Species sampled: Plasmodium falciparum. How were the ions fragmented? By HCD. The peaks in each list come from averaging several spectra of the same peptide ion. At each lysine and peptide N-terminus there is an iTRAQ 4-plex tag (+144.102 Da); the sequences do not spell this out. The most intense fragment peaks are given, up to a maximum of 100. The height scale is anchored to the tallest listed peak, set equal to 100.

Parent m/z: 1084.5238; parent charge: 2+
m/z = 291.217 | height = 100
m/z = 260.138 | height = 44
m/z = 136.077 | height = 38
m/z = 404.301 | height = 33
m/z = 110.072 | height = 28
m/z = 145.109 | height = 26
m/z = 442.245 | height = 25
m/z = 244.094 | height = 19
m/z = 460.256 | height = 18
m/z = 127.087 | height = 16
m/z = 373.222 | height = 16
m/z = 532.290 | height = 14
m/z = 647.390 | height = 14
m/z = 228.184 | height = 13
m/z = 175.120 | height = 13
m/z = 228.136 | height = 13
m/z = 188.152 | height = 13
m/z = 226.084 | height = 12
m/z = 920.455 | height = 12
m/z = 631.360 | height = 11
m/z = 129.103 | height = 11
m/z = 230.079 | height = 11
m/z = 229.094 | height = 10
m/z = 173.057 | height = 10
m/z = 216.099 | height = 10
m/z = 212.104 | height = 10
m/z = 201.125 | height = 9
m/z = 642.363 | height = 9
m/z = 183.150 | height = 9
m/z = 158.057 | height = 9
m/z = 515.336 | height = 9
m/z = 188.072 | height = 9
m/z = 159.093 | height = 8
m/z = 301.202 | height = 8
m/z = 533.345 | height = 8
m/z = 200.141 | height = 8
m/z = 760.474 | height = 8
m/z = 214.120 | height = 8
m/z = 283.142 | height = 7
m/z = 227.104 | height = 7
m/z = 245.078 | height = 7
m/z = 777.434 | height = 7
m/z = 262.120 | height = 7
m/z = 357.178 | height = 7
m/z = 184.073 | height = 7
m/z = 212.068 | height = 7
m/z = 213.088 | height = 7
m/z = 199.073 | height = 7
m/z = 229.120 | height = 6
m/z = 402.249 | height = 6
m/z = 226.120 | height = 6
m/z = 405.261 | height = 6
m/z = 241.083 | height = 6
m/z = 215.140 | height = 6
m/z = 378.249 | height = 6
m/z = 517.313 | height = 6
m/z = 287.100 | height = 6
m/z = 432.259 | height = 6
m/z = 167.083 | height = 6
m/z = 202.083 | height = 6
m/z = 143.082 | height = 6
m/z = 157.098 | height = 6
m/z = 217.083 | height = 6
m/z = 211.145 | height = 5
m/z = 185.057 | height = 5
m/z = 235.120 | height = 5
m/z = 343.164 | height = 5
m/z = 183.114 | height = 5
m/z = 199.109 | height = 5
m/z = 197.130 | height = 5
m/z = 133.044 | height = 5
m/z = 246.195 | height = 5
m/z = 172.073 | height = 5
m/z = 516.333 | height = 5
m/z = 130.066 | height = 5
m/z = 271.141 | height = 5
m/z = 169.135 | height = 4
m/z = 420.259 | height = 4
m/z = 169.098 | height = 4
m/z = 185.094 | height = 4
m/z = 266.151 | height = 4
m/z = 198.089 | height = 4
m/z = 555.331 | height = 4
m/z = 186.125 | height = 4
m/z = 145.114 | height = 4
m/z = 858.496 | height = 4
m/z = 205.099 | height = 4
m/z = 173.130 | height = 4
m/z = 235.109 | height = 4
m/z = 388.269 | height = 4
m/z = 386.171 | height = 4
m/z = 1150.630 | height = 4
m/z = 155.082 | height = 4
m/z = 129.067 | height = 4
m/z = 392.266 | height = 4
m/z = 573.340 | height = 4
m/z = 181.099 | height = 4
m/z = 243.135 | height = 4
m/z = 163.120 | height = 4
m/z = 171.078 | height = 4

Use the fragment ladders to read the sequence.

Precursor m/z 1084.5238, charge 2+, neutral mass 2167.033 Da.

From the C-terminus, the y series, with water plus one proton (19.018) as its origin:
y1 291.217: +272.199 = K(+144.10)
y2 404.301: +113.084 = L/I
y3 533.345: +129.044 = E
y4 647.390: +114.045 = N
y5 760.474: +113.084 = L/I
y? 1150.630: +390.156 = a gap that this step does not resolve
Remaining mass between the last y ion and MH+: 1017.41 = a gap that this step does not resolve

b series (read from the N-terminus; start 1.007, a proton):
b1 260.138: +259.131 = D with the terminal +144.10
b2 373.222: +113.084 = L/I
b3 460.256: +87.034 = S
b4 573.340: +113.084 = L/I

From b 573.340, y 1150.630 and the neutral mass: 445.08 = a gap that this step does not resolve

The steps fix DLSL{445.08}{390.156}LNELK, where a mass stands for residues that they leave open. L stands for leucine or isoleucine, which have the same mass.

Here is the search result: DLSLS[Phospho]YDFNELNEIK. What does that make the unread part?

S[Phospho]YD accounts for the 445.08 gap (calc. 445.089).
FNE accounts for the 390.156 gap (calc. 390.154).
The whole peptide comes to 2167.033 Da, against 2167.033 measured.

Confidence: fairly high
Annotation: y1+ (291.22) | y2+ (404.30) | y3+ (533.35) | y4+ (647.39) | y5+ (760.47) | y8+ (1150.63) | b1+ (260.14) | b2+ (373.22) | b3+ (460.26) | b4+ (573.34) | y3-H2O+ (515.34) | b3-H2O+ (442.25) | b4-H2O+ (555.33) | b5-H3PO4+ (642.36) | b7-H3PO4+ (920.46) | a3+ (432.26) | int. NEL (357.18) | Y immonium (136.08) | tag ion (145.11) | y3-H2O+ iso1 (516.33)